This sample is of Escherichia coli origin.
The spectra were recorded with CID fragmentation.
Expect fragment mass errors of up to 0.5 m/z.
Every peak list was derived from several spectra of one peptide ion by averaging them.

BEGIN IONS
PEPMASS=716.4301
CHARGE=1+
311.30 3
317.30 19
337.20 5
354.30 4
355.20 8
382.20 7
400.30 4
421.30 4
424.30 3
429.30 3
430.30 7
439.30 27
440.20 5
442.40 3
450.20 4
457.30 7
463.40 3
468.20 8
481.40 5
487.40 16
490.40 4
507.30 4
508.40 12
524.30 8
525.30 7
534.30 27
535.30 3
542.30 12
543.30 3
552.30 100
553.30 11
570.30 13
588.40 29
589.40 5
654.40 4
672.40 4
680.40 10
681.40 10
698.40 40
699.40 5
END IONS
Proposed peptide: GATGLGLK
Certainty: 99%
PTMs: none
Chemical formula: C31H57N9O10
Intensity explained: 61%
Protein: Large ribosomal subunit protein bL12 (rplL, P0A7K2)
Position in protein: 75-82
Taxon: Escherichia coli
Residues the ladder does not order: G1-A2, G4-L5, G6-K8
What each peak is: y3 = 317.30, y5 = 487.40, y6 = 588.40, b6-H2O = 439.30, b7-H2O = 552.30, a7 = 542.30, b7 or y6-H2O = 570.30, p-H2O = 698.40, b6-H2O 13C = 440.20, b7-H2O 13C = 553.30, y6 13C = 589.40